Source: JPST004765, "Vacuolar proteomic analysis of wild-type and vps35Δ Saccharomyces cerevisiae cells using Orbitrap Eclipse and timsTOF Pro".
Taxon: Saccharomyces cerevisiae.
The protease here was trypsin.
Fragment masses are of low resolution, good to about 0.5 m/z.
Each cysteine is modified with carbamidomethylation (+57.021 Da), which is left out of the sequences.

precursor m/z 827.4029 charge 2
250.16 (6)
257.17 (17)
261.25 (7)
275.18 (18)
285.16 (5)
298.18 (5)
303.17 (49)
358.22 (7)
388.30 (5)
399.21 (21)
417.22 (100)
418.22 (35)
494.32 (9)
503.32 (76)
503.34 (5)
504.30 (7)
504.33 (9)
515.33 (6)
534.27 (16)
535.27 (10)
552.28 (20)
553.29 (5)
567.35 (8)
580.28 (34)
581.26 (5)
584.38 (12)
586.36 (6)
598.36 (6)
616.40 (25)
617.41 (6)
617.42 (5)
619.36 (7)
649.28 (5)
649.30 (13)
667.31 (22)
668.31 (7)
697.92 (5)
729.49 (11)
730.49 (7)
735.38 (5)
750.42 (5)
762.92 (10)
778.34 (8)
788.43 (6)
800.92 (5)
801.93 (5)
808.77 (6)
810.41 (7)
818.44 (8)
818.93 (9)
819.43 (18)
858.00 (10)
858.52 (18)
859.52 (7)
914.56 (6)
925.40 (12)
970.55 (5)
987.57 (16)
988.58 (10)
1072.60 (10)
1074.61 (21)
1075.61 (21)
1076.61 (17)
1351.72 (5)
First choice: (+26)-EFNYSEELIDQLK
Confidence: high
Monoisotopic mass: 1652.7934 Da
Mass error: -1.3 ppm
Bond coverage: 9 of 12
Source protein: V-type proton ATPase subunit C (VMA5, P31412)
Position in protein: 259-271
Protein's organism: Saccharomyces cerevisiae
Peak assignments: b3 (417.22), y4 (503.32), b2 (303.17), b3 iso1 (418.22), b4 (580.28), y5 (616.40), b5 (667.31), y9 (1074.61), b3-H2O (399.21), a4 (552.28), a2 (275.18), y7 (858.52), y8 (987.57), b5-H2O (649.30), b7 (925.40), y6 (729.49), y8 iso1 (988.58), y8++ (494.32), prec-H2O++ (818.44), b6-H2O (778.34), y10++ (619.36), b5 iso1 (668.31), y6 iso1 (730.49), y7 iso1 (859.52), y5-H2O (598.36), y5 iso1 (617.41), b2-H2O (285.16), b4 iso1 (581.26), y3 (388.30), y11 (1351.72), y8-NH3 (970.55)